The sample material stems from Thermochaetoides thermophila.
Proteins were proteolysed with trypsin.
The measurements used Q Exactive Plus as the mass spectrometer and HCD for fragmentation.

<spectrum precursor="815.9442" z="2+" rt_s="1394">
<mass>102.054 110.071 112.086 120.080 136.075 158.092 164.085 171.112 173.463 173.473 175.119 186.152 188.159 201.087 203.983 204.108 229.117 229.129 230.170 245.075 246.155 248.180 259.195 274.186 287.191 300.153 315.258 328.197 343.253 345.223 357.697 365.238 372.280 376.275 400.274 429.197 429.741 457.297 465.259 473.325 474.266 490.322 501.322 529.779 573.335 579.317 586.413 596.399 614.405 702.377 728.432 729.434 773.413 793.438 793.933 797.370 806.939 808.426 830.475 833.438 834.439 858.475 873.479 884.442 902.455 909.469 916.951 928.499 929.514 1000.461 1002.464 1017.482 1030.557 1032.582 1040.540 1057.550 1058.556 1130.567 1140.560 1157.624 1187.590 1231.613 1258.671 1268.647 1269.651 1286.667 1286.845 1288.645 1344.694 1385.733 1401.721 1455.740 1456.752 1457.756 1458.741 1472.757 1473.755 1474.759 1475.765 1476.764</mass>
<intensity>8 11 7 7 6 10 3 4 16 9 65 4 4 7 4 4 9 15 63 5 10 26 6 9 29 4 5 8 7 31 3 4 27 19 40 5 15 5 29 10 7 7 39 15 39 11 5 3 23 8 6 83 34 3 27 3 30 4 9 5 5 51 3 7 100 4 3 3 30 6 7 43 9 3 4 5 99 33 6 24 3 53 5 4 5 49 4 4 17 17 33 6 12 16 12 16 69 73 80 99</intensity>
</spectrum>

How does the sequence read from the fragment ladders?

Neutral mass 1629.874 Da (precursor m/z 815.9442, 2+).

y ladder, read from the C-terminal end, beginning with water plus a proton (19.018):
y1 175.119: +156.101 = R
y2 246.155: +71.036 = A
y3 345.223: +99.068 = V
y4 474.266: +129.043 = E
y5 573.335: +99.069 = V
y6 702.377: +129.042 = E
y7 773.413: +71.036 = A
y8 902.455: +129.042 = E
y9 1017.482: +115.027 = D
y10 1130.567: +113.085 = L/I
y11 1231.613: +101.046 = T
y12 1344.694: +113.081 = L/I
Delta mass, final y ion to intact peptide (MH+): 286.19 = G with the terminal +229.16

b ions in order from the N-terminus, measured from a proton (1.007):
b1 287.191: +286.184 = G with the terminal +229.16
b2 400.274: +113.083 = L/I
b3 501.322: +101.048 = T
b4 614.405: +113.083 = L/I
b5 729.434: +115.029 = D
b6 858.475: +129.041 = E
b7 929.514: +71.039 = A
b8 1058.556: +129.042 = E
b9 1157.624: +99.068 = V
b10 1286.667: +129.043 = E
b11 1385.733: +99.066 = V
Final b -> MH+ less water: 227.14 = maybe A + R, or L/I + N, or Q + V; order not shown

We match the spectrum to (tmt)-GLTIDEAEVEVAR, calculated mass 1629.878 Da. The ladders do not distinguish L from I.

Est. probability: 99%
Assigned peaks:
ion	m/z
immonium E	102.054
immonium R-NH3	112.086
y1-NH3	158.092
VA internal	171.112
y1	175.119
EA internal	201.087
ID internal	229.117
y2-NH3	229.129
whole tag	230.170
DE internal	245.075
y2	246.155
a1	259.195
b1	287.191
AEV internal	300.153
y3-NH3	328.197
y3	345.223
a2	372.280
b2	400.274
IDEA internal	429.197
a3	473.325
y4	474.266
b3	501.322
y5	573.335
a4	586.413
b4-H2O	596.399
b4	614.405
y6	702.377
b5	729.434
y7	773.413
prec-H2O^2+	806.939
a6	830.475
b6	858.475
y8-H2O	884.442
y8	902.455
b7	929.514
y9-NH3	1000.461
y9	1017.482
a8	1030.557
b8-H2O	1040.540
b8	1058.556
y10	1130.567
b9	1157.624
y11	1231.613
a10	1258.671
b10-H2O	1268.647
b10-H2O isotope	1269.651
b10	1286.667
y12	1344.694
b11	1385.733